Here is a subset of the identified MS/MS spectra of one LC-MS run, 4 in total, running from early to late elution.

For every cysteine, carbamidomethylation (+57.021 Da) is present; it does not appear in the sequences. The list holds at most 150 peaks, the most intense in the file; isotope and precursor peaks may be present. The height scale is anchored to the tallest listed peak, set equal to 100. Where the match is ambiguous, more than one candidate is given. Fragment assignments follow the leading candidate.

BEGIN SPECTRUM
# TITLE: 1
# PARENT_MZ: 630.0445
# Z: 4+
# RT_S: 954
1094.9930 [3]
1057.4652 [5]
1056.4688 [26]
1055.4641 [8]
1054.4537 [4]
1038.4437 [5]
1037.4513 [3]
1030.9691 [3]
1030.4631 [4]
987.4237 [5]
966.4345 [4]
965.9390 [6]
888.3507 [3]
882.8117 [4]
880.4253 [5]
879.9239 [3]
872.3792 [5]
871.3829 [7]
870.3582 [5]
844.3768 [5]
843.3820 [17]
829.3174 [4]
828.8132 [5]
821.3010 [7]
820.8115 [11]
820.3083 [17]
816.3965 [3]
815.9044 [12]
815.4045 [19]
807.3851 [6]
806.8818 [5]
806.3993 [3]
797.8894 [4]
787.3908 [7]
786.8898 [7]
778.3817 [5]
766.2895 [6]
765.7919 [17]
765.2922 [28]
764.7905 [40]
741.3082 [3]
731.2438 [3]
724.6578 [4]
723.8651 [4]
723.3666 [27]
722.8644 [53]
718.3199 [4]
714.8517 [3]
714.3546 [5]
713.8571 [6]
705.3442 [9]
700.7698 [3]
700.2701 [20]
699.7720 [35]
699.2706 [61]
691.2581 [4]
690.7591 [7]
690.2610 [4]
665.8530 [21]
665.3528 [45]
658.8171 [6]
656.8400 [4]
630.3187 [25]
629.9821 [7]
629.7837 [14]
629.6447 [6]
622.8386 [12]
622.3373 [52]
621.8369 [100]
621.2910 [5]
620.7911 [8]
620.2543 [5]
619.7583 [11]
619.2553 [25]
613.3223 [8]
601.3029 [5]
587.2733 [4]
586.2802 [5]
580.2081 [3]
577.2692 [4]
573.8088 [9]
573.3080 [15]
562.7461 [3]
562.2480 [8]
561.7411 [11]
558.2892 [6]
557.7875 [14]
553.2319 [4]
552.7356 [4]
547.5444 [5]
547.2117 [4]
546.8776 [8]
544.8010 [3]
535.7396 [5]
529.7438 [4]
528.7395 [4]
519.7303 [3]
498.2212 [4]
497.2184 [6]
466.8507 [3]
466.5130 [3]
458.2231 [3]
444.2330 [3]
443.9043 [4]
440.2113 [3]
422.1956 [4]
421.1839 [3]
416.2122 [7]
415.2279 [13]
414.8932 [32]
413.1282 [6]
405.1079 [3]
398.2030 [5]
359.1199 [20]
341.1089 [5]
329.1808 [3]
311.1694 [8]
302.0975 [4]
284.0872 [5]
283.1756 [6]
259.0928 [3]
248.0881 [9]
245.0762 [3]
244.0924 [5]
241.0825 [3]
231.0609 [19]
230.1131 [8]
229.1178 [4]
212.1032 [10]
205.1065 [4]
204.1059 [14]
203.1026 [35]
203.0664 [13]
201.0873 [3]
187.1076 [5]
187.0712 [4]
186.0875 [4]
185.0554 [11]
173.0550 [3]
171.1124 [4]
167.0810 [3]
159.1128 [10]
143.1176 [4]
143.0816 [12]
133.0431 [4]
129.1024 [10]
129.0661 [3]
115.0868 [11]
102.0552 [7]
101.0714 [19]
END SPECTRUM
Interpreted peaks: y10 2+ at 544.8010 | y11 2+ at 573.3080 | y12 2+ at 621.8369 | y12 3+ at 414.8932 | y13 2+ at 665.3528 | y13 3+ at 443.9043 | y14 2+ at 722.8644 | y15 2+ at 786.8898 | y16 2+ at 815.4045 | y17 2+ at 879.9239 | y19 2+ at 965.9390 | y20 2+ at 1030.4631 | y21 2+ at 1094.9930 | b2 at 143.0816 | b3 at 230.1131 | b4 at 329.1808 | b5 at 458.2231 | b6 at 587.2733 | b9 at 888.3507 | y1-H2O at 129.1024 | y12-NH3 2+ at 613.3223 | y13-NH3 2+ at 656.8400 | y14-H2O 2+ at 713.8571 | y15-NH3 2+ at 778.3817 | y16-H2O 2+ at 806.3993 | y16-NH3 2+ at 806.8818 | b3-H2O at 212.1032 | b4-H2O at 311.1694 | b5-H2O at 440.2113 | b8-H2O at 741.3082 | b9-H2O at 870.3582 | a2 at 115.0868 | EGD-H2O internal at 284.0872 | EGD internal at 302.0975 | GDEG internal at 359.1199 | immonium Q at 101.0714 | immonium E at 102.0552 | y12 3+ M+1 at 415.2279 | y11 2+ M+1 at 573.8088 | y12 2+ M+1 at 622.3373 | y12 2+ M+2 at 622.8386 | y13 2+ M+1 at 665.8530 | y14-H2O 2+ M+1 at 714.3546 | y14-H2O 2+ M+2 at 714.8517 | y14 2+ M+1 at 723.3666 | y14 2+ M+2 at 723.8651 | y15 2+ M+1 at 787.3908 | y16-NH3 2+ M+1 at 807.3851 | y16 2+ M+1 at 815.9044 | y17 2+ M+1 at 880.4253 | y19 2+ M+1 at 966.4345 | y20 2+ M+1 at 1030.9691
Matches:
1) AASVEEGDEGQDSPGGQSRGATRQK, probability 99%
Elemental formula: C98H161N35O43
Matched intensity: 44%
Bond coverage: 13 of 24

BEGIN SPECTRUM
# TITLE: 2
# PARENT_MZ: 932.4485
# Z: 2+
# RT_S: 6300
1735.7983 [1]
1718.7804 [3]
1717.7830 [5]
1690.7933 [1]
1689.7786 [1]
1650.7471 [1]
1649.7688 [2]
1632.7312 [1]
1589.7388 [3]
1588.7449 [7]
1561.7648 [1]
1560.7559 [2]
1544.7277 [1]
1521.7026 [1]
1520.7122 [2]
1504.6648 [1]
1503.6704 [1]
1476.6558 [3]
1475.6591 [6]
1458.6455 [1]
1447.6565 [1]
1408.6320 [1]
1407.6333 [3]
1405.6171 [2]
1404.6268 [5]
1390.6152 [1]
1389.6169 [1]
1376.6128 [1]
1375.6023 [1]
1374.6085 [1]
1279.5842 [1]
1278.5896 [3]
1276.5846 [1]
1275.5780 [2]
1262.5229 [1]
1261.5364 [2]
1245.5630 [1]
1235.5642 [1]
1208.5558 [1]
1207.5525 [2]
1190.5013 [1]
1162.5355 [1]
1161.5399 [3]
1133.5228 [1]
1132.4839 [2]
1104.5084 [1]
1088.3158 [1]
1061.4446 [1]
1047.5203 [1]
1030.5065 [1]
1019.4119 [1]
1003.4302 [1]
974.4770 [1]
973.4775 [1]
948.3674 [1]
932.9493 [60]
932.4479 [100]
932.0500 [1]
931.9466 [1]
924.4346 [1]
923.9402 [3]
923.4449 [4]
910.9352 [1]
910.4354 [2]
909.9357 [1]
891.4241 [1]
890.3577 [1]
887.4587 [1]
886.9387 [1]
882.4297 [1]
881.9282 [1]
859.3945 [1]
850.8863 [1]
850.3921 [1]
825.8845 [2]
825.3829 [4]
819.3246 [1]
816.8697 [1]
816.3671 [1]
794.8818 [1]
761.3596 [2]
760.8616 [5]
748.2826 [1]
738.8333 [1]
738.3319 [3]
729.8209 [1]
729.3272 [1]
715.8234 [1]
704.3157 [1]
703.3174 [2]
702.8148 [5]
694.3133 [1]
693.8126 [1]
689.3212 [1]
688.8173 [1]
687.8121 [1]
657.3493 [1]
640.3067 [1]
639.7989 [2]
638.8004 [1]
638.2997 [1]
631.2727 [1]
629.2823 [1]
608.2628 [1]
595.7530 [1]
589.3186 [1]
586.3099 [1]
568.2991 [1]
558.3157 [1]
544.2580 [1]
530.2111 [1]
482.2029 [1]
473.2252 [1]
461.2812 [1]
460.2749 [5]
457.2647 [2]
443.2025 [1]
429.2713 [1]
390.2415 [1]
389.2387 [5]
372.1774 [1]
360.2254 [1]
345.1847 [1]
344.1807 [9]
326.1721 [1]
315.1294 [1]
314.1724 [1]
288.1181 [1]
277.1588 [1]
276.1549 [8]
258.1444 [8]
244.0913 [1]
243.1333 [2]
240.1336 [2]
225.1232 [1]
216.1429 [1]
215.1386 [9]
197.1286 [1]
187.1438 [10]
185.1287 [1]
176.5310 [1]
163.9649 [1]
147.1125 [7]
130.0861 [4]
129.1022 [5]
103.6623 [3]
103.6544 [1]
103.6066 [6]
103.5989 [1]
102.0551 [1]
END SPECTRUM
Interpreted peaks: y1 at 147.1125 | y2 at 276.1549 | y3 at 389.2387 | y4 at 460.2749 | y5 at 589.3186 | y8 at 891.4241 | y9 at 1047.5203 | y10 at 1207.5525 | y11 at 1278.5896 | y11 2+ at 639.7989 | y12 at 1407.6333 | y13 at 1520.7122 | y13 2+ at 760.8616 | y14 at 1649.7688 | y14 2+ at 825.3829 | y15 2+ at 881.9282 | b2 at 215.1386 | b3 at 344.1807 | b4 at 457.2647 | b5 at 586.3099 | b6 at 657.3493 | b8 at 973.4775 | b9 at 1030.5065 | b10 at 1161.5399 | b11 at 1275.5780 | b11 2+ at 638.2997 | b12 at 1404.6268 | b12 2+ at 702.8148 | b13 at 1475.6591 | b13 2+ at 738.3319 | b14 at 1588.7449 | b14 2+ at 794.8818 | b15 at 1717.7830 | b15 2+ at 859.3945 | y1-H2O at 129.1022 | y1-NH3 at 130.0861 | y2-H2O at 258.1444 | y12-H2O at 1389.6169 | y12-NH3 at 1390.6152 | y14-NH3 at 1632.7312 | b2-H2O at 197.1286 | b3-H2O at 326.1721 | b5-H2O at 568.2991 | b11-H2O 2+ at 629.2823 | b12-H2O 2+ at 693.8126 | b13-NH3 at 1458.6455 | b13-H2O 2+ at 729.3272 | b15-H2O 2+ at 850.3921 | b15-NH3 2+ at 850.8863 | a2 at 187.1438 | a4 at 429.2713 | a5 at 558.3157 | a13 at 1447.6565 | a14 at 1560.7559 | p-H2O 2+ at 923.4449 | p 2+ at 932.4479 | AL internal at 185.1287 | LE-H2O internal at 225.1232 | LE internal at 243.1333 | NE internal at 244.0913 | IEA internal at 314.1724 | NEA internal at 315.1294 | EIE internal at 372.1774 | immonium E at 102.0551 | b2 M+1 at 216.1429 | y2 M+1 at 277.1588 | b3 M+1 at 345.1847 | y3 M+1 at 390.2415 | y4 M+1 at 461.2812 | b11 2+ M+1 at 638.8004 | b12-H2O 2+ M+1 at 694.3133 | b12 2+ M+1 at 703.3174 | b13 2+ M+1 at 738.8333 | y13 2+ M+1 at 761.3596 | y14 2+ M+1 at 825.8845 | y15 2+ M+1 at 882.4297 | p-H2O 2+ M+1 at 923.9402 | p-H2O 2+ M+2 at 924.4346 | p 2+ M+1 at 932.9493 | b8 M+1 at 974.4770 | b10 M+1 at 1162.5355 | y10 M+1 at 1208.5558 | b11 M+1 at 1276.5846 | y11 M+1 at 1279.5842 | y12 M+1 at 1408.6320 | b13 M+1 at 1476.6558 | y13 M+1 at 1521.7026 | a14 M+1 at 1561.7648 | b14 M+1 at 1589.7388 | b15 M+1 at 1718.7804
Matches:
1) TLEIEACRGMNEALEK, probability 99%
Elemental formula: C76H130N22O28S2
Matched intensity: 86%
Bond coverage: 15 of 15

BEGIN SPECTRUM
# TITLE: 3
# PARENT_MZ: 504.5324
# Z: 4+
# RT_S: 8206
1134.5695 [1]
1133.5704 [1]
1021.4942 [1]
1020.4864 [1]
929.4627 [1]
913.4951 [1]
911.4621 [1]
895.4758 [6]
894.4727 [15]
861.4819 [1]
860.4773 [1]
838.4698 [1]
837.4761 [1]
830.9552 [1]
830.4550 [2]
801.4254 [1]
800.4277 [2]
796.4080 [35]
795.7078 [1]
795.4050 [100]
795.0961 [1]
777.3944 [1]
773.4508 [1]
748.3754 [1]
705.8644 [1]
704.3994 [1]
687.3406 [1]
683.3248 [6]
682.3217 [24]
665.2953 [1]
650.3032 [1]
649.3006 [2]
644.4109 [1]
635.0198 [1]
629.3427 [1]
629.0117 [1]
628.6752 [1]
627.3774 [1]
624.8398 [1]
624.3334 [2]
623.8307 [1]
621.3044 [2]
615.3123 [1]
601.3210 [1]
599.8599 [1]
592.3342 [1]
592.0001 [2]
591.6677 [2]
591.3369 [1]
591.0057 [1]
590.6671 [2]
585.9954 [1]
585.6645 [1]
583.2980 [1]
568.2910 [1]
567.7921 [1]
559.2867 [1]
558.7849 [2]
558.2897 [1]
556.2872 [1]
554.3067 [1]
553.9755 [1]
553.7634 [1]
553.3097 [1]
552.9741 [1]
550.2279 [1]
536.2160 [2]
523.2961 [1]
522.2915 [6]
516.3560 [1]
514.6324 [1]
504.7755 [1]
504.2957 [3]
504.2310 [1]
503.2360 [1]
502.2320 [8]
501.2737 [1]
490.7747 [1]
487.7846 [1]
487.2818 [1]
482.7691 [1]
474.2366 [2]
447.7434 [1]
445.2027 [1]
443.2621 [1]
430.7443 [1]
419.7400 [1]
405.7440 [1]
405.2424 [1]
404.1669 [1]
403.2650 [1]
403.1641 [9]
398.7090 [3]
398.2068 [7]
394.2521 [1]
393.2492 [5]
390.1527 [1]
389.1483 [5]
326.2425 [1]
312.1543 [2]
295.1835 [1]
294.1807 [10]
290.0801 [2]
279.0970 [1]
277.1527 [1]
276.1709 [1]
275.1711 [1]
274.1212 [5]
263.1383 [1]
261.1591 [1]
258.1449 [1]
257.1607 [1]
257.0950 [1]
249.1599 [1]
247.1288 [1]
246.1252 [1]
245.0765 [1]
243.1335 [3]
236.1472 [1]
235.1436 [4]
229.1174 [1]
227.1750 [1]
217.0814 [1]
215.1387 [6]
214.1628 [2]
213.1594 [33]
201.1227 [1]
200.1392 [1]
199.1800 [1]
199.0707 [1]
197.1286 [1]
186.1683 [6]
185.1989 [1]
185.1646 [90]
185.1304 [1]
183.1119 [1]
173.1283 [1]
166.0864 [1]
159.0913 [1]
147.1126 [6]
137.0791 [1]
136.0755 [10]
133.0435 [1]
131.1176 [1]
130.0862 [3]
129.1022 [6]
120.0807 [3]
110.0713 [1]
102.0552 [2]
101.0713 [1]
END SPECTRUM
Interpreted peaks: y1 at 147.1126 | y2 at 275.1711 | y3 at 403.2650 | y5 at 644.4109 | y6 at 773.4508 | y7 at 860.4773 | y7 2+ at 430.7443 | y8 2+ at 487.2818 | y14 2+ at 830.4550 | y15 3+ at 591.6677 | b2 at 243.1335 | y1-H2O at 129.1022 | y1-NH3 at 130.0862 | y2-H2O at 257.1607 | y2-NH3 at 258.1449 | y5-NH3 at 627.3774 | a2 at 215.1387 | immonium Q at 101.0713 | immonium E at 102.0552 | y8 2+ M+1 at 487.7846 | y15 3+ M+1 at 592.0001 | y15 3+ M+2 at 592.3342 | y14 2+ M+1 at 830.9552 | y7 M+1 at 861.4819
Matches:
1) LELSQRLSDLSEQLKQK, probability 90%
Elemental formula: C86H151N25O30
Matched intensity: 9%
Bond coverage: 9 of 16
Another precursor seems to contribute: LVLCEVFK (2+, m/z 504.28): b2 at 213.1594 | y2 at 294.1807 | b3 at 326.2425 | y3 at 393.2492 | y4 at 522.2915 | b5 at 615.3123 | y5 at 682.3217 | y6 at 795.4050 | y7 at 894.4727

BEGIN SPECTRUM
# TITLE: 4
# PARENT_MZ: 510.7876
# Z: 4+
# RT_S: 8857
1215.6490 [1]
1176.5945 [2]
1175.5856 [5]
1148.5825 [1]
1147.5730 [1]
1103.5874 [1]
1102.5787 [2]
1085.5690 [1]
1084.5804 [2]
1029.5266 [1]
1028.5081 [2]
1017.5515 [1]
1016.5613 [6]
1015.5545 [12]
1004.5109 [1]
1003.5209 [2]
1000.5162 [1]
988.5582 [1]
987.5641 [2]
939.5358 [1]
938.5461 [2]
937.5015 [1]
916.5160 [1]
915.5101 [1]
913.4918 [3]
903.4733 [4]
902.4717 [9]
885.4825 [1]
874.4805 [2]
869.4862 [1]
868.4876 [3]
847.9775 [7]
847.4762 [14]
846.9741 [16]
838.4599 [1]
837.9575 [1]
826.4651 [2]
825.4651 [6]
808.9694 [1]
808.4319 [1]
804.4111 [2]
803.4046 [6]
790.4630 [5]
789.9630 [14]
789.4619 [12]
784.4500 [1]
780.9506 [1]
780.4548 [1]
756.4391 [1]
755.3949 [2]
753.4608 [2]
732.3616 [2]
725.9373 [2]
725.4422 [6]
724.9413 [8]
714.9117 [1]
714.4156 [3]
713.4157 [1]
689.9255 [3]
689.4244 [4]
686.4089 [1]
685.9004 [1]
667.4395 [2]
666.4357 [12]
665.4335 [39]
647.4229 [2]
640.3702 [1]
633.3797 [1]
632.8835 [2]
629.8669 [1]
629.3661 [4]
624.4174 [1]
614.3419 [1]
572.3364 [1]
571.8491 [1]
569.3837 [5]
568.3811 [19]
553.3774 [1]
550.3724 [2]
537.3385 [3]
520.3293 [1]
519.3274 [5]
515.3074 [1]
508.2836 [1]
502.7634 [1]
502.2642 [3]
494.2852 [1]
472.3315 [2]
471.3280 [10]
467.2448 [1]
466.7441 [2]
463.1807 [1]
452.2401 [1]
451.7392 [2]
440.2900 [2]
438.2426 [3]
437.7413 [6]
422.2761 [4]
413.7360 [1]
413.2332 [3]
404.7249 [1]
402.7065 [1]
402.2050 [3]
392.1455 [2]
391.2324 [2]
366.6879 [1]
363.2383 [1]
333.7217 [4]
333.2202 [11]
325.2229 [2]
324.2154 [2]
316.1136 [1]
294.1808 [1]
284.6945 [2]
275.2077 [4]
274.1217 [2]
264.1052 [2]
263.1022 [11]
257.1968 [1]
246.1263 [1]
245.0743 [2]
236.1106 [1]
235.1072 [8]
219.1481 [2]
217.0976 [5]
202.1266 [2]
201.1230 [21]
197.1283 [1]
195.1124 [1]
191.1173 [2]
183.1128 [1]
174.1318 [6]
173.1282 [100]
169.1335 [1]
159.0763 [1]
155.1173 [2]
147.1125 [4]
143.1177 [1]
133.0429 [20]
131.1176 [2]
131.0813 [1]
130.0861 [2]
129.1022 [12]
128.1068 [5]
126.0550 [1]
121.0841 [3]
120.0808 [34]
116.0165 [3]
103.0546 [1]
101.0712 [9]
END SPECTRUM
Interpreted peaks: y1 at 147.1125 | y2 at 275.2077 | y4 at 471.3280 | y5 at 568.3811 | y5 2+ at 284.6945 | y6 at 665.4335 | y6 2+ at 333.2202 | y7 at 825.4651 | y7 2+ at 413.2332 | y8 at 938.5461 | y11 2+ at 632.8835 | y12 2+ at 689.4244 | y13 2+ at 724.9413 | y14 2+ at 789.4619 | y15 2+ at 846.9741 | b2 at 201.1230 | b8 2+ at 466.7441 | b9 at 1003.5209 | b9 2+ at 502.2642 | b10 at 1102.5787 | y1-H2O at 129.1022 | y1-NH3 at 130.0861 | y2-H2O at 257.1968 | y7-NH3 at 808.4319 | y7-NH3 2+ at 404.7249 | y14-H2O 2+ at 780.4548 | b2-H2O at 183.1128 | b10-H2O at 1084.5804 | b10-NH3 at 1085.5690 | a2 at 173.1282 | PV-CO internal at 169.1335 | PP internal at 195.1124 | PV internal at 197.1283 | FD-CO internal at 235.1072 | DE internal at 245.0743 | LC-CO internal at 246.1263 | FD internal at 263.1022 | LC internal at 274.1217 | PPV internal at 294.1808 | DEA internal at 316.1136 | PVK internal at 325.2229 | PPPV internal at 391.2324 | FDE internal at 392.1455 | PPVK internal at 422.2761 | FDEA internal at 463.1807 | PPPVK internal at 519.3274 | immonium F at 120.0808 | immonium C(cam) at 133.0429 | immonium F M+1 at 121.0841 | a2 M+1 at 174.1318 | b2 M+1 at 202.1266 | FD-CO internal M+1 at 236.1106 | FD internal M+1 at 264.1052 | y6 2+ M+1 at 333.7217 | y7 2+ M+1 at 413.7360 | b8 2+ M+1 at 467.2448 | y4 M+1 at 472.3315 | b9 2+ M+1 at 502.7634 | PPPVK internal M+1 at 520.3293 | y5 M+1 at 569.3837 | y11 2+ M+1 at 633.3797 | y6 M+1 at 666.4357 | y6 M+2 at 667.4395 | y12 2+ M+1 at 689.9255 | y13 2+ M+1 at 725.4422 | y13 2+ M+2 at 725.9373 | y14-H2O 2+ M+1 at 780.9506 | y14 2+ M+1 at 789.9630 | y14 2+ M+2 at 790.4630 | y7 M+1 at 826.4651 | y15 2+ M+1 at 847.4762 | y15 2+ M+2 at 847.9775 | b10 M+1 at 1103.5874
Matches:
1) TVFDEAIRAVLCPPPVKK, probability 99%
Elemental formula: C93H154N24O25S
Matched intensity: 74%
Bond coverage: 15 of 17

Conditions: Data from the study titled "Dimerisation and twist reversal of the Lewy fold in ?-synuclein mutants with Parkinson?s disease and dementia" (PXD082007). Sample origin: Homo sapiens. Enzymatic digestion was performed using trypsin. Fragmentation was done with HCD.